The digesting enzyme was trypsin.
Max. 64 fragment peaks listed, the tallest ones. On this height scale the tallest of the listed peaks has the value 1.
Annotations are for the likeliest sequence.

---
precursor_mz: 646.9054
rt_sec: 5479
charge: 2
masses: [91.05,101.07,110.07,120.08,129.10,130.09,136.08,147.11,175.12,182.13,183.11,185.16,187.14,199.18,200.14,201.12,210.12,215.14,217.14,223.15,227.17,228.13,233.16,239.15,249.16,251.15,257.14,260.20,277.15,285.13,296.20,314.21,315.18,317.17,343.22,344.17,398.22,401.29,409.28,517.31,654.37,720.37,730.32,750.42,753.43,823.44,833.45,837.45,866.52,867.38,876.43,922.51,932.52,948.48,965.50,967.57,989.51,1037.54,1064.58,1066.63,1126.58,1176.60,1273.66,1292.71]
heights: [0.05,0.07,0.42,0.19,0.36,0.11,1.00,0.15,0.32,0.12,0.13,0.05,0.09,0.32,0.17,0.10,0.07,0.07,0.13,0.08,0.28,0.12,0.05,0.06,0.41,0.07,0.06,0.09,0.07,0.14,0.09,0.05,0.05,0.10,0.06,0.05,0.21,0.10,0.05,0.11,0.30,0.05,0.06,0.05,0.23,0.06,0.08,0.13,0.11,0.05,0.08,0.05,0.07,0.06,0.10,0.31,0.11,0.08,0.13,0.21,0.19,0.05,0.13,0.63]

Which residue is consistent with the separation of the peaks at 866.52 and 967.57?
Here the gap is 101.05, a match for threonine (T) with its residue mass of 101.05.

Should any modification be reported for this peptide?
Negative.

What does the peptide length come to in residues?
11 residues.

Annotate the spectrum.
y1+ at 175.12; y4+ at 517.31; y5+ at 654.37; y6+ at 753.43; y7+ at 866.52; y8+ at 967.57; y9+ at 1066.63; b2+ at 227.17; b4-H2O+ at 409.28; a2+ at 199.18; int(LVT-H2O) at 296.20; int(LVT) at 314.21; Imm-Q at 101.07; Imm-H at 110.07

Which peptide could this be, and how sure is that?
ILVTLVHTLQR
Match probability: 99%
Apparently also in the isolation window: QVVQSAYDIIR [z=2] - b2+ at 228.13; y3+ at 401.29; y6+ at 750.42; y7+ at 837.45; y8+ at 965.50; y9+ at 1064.58